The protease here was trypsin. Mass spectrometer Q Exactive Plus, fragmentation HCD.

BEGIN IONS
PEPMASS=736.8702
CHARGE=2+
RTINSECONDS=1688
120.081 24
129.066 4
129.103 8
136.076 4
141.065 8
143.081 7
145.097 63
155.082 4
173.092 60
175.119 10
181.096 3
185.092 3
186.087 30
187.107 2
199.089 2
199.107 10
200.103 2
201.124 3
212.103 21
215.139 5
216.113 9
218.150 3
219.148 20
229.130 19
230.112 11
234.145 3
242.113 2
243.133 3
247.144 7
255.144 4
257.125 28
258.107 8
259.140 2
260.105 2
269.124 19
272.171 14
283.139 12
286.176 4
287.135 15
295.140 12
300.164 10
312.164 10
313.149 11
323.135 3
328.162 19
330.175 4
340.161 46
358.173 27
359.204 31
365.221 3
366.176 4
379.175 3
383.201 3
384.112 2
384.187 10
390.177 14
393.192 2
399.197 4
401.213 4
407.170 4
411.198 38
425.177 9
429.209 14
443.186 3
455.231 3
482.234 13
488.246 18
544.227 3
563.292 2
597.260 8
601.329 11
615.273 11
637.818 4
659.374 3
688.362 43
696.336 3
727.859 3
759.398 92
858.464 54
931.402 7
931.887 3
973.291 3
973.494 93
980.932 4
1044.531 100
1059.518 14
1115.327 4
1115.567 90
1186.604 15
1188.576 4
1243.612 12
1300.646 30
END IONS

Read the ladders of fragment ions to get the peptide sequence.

For precursor m/z 736.8702 and charge 2+: neutral mass 1471.726 Da.

y series, C-terminal end first, starting from the mass of water plus a proton (19.018):
y1 175.119: +156.101 = R
y2 272.171: +97.052 = P
y3 359.204: +87.033 = S
y4 488.246: +129.042 = E
y5 601.329: +113.083 = L/I
y6 688.362: +87.033 = S
y7 759.398: +71.036 = A
y8 858.464: +99.066 = V
y9 973.494: +115.030 = D
y10 1044.531: +71.037 = A
y11 1115.567: +71.036 = A
y12 1186.604: +71.037 = A
y 1300.646: +114.042 = possibly N, or G + G
Difference between MH+ and the last y ion: 172.09 = possibly A + T

b series | from N-terminus | start H+ (1.007):
b2 173.092: +172.085 = possibly A + T
b3 230.112: +57.020 = G
b4 287.135: +57.023 = G
b5 358.173: +71.038 = A
b6 429.209: +71.036 = A
b 615.273: +186.064 = possibly W, or A + D, or E + G

These steps get as far as (172.085 Da)GGAAADVASLESPR, leaving the gaps open. L is written for L/I.

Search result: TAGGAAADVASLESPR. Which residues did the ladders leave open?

172.085 Da is TA, whose residues add up to 172.085.
The peptide's calculated mass is 1471.727 Da.

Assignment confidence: 99%
Interpreted peaks: 175.12 = y1+, 272.17 = y2+, 359.20 = y3+, 488.25 = y4+, 601.33 = y5+, 688.36 = y6+, 759.40 = y7+, 858.46 = y8+, 973.49 = y9+, 1044.53 = y10+, 1115.57 = y11+, 1186.60 = y12+, 1300.65 = y14+, 173.09 = b2+, 230.11 = b3+, 287.14 = b4+, 358.17 = b5+, 429.21 = b6+, 615.27 = b8+, 255.14 = y2-NH3+, 155.08 = b2-H2O+, 212.10 = b3-H2O+, 269.12 = b4-H2O+, 340.16 = b5-H2O+, 411.20 = b6-H2O+, 482.23 = b7-H2O+, 597.26 = b8-H2O+, 696.34 = b9-H2O+, 145.10 = a2+, 259.14 = a4+, 330.18 = a5+, 401.21 = a6+, 727.86 = precursor-H2O++, 129.07 = internal AG, 143.08 = internal AA, 185.09 = internal SP, 186.09 = internal AGG, 200.10 = internal GAA, 201.12 = internal SL, 215.14 = internal LE-CO, 243.13 = internal LE, 257.13 = internal AGGA, 258.11 = internal AAD